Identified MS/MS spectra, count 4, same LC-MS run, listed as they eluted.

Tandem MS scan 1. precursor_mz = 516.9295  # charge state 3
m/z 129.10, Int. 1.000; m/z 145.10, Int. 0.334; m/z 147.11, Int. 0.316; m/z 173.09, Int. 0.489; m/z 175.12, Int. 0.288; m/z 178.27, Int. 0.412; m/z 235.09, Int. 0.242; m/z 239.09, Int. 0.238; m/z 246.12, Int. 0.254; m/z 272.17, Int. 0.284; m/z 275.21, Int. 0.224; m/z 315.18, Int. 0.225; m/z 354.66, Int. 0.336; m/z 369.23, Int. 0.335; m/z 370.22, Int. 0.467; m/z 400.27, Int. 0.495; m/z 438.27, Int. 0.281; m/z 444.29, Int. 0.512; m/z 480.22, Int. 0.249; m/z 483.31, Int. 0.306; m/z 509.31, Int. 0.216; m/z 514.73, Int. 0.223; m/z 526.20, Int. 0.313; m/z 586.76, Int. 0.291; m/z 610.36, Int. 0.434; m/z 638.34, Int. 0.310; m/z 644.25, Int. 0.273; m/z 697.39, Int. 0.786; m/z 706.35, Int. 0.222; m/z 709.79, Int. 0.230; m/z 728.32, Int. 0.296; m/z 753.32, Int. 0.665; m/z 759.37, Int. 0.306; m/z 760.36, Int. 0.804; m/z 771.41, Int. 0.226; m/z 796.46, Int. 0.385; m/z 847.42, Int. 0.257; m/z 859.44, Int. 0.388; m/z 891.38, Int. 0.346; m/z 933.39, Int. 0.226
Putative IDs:
1. SWHDVQVSTAYKK | 99%
Marked peaks: {"y_1-H2O": 129.10, "y_1": 147.11, "a_2": 246.12, "y_2": 275.21, "y_3": 438.27, "int. HDVQ": 480.22, "y_4": 509.31, "b_4": 526.20, "y_5": 610.36, "y_11^2": 638.34, "y_6": 697.39, "b_6": 753.32, "y_7": 796.46}

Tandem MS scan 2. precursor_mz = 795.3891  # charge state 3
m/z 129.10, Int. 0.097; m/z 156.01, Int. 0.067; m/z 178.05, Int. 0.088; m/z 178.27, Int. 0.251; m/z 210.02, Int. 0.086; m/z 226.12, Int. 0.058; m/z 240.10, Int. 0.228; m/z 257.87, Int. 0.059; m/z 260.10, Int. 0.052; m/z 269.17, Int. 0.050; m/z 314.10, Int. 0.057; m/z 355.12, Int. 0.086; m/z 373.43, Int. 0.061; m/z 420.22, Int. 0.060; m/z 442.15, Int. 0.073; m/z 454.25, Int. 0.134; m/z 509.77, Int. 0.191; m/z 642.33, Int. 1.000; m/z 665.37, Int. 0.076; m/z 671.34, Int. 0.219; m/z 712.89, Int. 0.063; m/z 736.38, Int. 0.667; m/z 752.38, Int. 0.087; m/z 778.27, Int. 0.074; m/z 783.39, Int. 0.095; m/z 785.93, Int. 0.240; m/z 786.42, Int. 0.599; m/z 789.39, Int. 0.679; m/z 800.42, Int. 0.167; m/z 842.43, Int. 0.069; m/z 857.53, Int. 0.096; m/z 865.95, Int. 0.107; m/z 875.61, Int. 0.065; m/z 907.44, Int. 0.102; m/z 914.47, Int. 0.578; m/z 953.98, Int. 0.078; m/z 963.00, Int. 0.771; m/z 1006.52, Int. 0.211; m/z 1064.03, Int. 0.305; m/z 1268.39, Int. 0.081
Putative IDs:
1. EQDSPPMKPGALDAIREETGSR | 90%
Marked peaks: {"int. PGA": 226.12, "b_2-H2O": 240.10, "b_3-H2O": 355.12, "y_4": 420.22, "b_4-H2O": 442.15, "int. PPMK": 454.25, "y_9^2": 509.77, "y_19^3": 671.34, "y_14^2": 736.38, "p-H2O^3": 789.39, "y_15^2": 800.42, "y_16^2": 865.95, "y_17^2": 914.47, "y_18^2": 963.00, "y_19^2": 1006.52, "y_20^2": 1064.03}

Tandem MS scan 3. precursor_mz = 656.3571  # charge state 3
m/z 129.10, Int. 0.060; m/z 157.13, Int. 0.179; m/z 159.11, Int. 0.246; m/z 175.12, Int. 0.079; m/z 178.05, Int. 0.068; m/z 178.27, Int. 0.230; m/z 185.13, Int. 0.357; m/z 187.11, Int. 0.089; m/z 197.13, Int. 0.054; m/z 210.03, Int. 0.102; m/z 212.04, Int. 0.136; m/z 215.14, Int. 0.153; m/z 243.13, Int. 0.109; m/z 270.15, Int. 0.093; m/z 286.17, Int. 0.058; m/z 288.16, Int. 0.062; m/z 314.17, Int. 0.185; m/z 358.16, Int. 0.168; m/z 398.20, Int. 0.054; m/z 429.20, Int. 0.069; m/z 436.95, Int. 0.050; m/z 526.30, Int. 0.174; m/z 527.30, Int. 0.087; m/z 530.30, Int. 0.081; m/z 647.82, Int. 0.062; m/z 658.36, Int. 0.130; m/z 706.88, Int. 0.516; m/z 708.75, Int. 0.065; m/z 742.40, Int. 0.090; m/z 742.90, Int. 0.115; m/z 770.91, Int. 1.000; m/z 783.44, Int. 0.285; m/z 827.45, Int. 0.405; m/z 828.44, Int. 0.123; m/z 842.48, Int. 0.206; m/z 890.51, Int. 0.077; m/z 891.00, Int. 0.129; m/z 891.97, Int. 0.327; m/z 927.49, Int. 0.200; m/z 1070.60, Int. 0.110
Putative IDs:
1. LAEIGAPIQGSREELVER | 90%
Marked peaks: {"a_2": 157.13, "y_1": 175.12, "b_2": 185.13, "int. EI-CO": 215.14, "int. EI": 243.13, "b_3": 314.17, "y_12^2": 706.88, "y_13^2": 742.40, "y_13^2 isotope": 742.90, "y_14^2": 770.91, "y_15^2": 827.45, "y_16^2": 891.97, "y_17^2": 927.49}

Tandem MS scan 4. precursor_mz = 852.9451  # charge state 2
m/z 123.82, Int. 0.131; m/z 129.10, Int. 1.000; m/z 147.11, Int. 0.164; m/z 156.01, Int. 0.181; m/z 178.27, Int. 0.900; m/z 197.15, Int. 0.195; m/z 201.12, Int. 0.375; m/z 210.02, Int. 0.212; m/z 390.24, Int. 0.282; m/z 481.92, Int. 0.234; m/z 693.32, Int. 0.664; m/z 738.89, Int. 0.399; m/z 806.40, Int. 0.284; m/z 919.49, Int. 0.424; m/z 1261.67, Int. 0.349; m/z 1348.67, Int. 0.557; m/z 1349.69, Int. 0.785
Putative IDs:
1. DIKSDNILLGMDGSVK | 99%
Marked peaks: {"y_1-H2O": 129.10, "y_1": 147.11, "a_2": 201.12, "y_4": 390.24, "y_7": 693.32, "y_14^2": 738.89, "y_8": 806.40, "y_9": 919.49, "y_12": 1261.67, "y_13": 1348.67}

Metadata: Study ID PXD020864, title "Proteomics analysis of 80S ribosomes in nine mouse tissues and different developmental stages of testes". The sample is from Mus musculus. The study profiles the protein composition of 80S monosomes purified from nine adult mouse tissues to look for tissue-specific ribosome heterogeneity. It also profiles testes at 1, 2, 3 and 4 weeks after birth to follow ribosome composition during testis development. Sample details: material: brain; time: adult; extract: 80S ribosome (monosome) proteins. The proteins had been digested by trypsin. Fragmentation: HCD; instrument: Orbitrap Fusion Lumos.